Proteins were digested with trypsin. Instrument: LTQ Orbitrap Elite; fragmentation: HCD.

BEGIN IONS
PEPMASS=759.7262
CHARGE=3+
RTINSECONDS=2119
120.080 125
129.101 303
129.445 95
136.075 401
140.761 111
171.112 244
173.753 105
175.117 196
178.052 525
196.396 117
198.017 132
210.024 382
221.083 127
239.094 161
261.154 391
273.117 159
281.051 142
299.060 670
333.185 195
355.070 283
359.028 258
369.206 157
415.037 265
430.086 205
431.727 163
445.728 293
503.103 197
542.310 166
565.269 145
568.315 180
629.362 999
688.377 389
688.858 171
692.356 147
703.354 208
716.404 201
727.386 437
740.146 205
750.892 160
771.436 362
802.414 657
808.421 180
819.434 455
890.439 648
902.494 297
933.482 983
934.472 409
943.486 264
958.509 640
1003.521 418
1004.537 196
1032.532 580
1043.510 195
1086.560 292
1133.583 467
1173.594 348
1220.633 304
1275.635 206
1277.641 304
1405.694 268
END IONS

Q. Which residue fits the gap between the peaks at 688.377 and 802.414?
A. The residue matching the gap of 114.037 is asparagine (N), residue mass 114.043.

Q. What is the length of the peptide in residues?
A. The peptide is 22 residues long.

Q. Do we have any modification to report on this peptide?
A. No modifications to list.

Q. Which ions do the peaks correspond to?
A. y1 at 175.12, y3 at 333.19, y7 at 688.38, y8 at 802.41, y10 at 958.51, y11 at 1086.56, y12 at 1173.59, b5 at 542.31, b7 at 727.39, b8 at 890.44, b8++ at 445.73, b9 at 1003.52, b13++ at 688.86, b21-NH3++ at 1043.51, int. SQG at 273.12, imm Y at 136.08

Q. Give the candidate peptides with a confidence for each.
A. RAQSVANYLTSQGVNGANLSAR 99%

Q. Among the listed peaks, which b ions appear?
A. b5, b7, b8, b9 and b13.

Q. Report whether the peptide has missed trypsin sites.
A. 1 missed, following R1.